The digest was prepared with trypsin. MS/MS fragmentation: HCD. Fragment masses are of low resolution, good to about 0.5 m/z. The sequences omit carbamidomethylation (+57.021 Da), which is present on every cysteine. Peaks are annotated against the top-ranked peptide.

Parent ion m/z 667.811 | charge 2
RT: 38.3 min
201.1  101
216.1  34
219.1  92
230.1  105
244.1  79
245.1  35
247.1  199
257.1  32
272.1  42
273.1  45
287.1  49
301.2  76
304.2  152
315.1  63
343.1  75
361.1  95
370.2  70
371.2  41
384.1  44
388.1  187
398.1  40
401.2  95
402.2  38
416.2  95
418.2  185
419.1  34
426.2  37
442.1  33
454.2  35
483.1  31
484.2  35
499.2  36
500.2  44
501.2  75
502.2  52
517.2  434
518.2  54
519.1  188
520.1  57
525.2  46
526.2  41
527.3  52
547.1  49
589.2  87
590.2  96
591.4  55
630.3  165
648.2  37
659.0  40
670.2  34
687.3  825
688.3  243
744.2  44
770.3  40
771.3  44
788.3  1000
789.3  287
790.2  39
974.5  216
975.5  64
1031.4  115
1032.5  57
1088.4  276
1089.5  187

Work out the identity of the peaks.
219.1 a2, 247.1 b2, 304.2 y2 or b3, 343.1 b4-H2O, 361.1 b4, 401.2 y3-NH3, 418.2 y3, 419.1 y3 13C, 499.2 y4-H2O, 500.2 y4-NH3, 517.2 y4, 518.2 y4 13C, 519.1 a5, 547.1 b5, 630.3 y5, 648.2 b6, 670.2 y6-NH3, 687.3 y6, 688.3 y6 13C, 770.3 y7-H2O, 788.3 y7, 789.3 y7 13C, 974.5 y8, 975.5 y8 13C, 1031.4 y9 or b10, 1088.4 y10, 1089.5 y10 13C

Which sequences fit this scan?
1. MDGGWTGIVNER, probability 99%

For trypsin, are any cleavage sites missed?
Missed sites: 0.

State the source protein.
Uncharacterized protein YndB (yndB, O31806), residues 126 to 137.